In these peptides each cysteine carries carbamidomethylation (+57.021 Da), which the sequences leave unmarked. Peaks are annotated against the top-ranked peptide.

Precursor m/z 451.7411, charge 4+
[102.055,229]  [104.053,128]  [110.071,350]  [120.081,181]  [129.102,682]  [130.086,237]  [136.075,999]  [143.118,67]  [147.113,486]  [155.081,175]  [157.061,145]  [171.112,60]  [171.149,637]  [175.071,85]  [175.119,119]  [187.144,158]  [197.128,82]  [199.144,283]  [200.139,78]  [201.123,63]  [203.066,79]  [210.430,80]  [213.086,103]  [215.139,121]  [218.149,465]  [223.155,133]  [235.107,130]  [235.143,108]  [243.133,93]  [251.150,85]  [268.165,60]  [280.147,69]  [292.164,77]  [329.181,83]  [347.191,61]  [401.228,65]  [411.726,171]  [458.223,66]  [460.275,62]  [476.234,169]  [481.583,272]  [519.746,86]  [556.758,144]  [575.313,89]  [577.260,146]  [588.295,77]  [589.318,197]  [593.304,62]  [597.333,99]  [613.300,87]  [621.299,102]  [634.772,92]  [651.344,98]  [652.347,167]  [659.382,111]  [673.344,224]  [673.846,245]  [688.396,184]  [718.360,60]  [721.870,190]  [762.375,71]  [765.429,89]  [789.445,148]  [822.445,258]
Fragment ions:
m/z 147.113: y1 +K
m/z 218.149: y2 +A
m/z 460.275: y4 +EL
m/z 597.333: y5 +H
m/z 822.445: y7 +PQ
m/z 411.726: y7++
m/z 588.295: y10++ +ESH
m/z 673.344: y12++ +GL
m/z 721.870: y13++ +P
m/z 481.583: y13+++
m/z 199.144: b2 +VV
m/z 129.102: y1-H2O
m/z 130.086: y1-NH3
m/z 200.139: y2-H2O
m/z 201.123: y2-NH3
m/z 171.149: a2
m/z 143.118: internal GL-CO
m/z 155.081: internal PG
m/z 171.112: internal GL
m/z 215.139: internal LE-CO
m/z 243.133: internal LE
m/z 268.165: internal PGL
m/z 621.299: internal PGLESH
m/z 102.055: imm(E)
m/z 110.071: imm(H)
m/z 136.075: imm(Y)
m/z 673.846: y12++ isotope
Leading candidate: VVYPGLESHPQHELAK [98%]
Modifications: none
Calculated monoisotopic mass: 1802.9315 Da
Precursor error: +2.1 ppm
Share of listed intensity explained: 63%
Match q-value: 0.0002
Observed mass: 1802.935 Da

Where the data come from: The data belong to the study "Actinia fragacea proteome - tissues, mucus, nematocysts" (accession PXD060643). Sampled organism(s): Actinia fragacea. The sample: extract: SDT buffer protein extract, trypsin digest. Protease used: trypsin. The measurements were made on Q Exactive HF.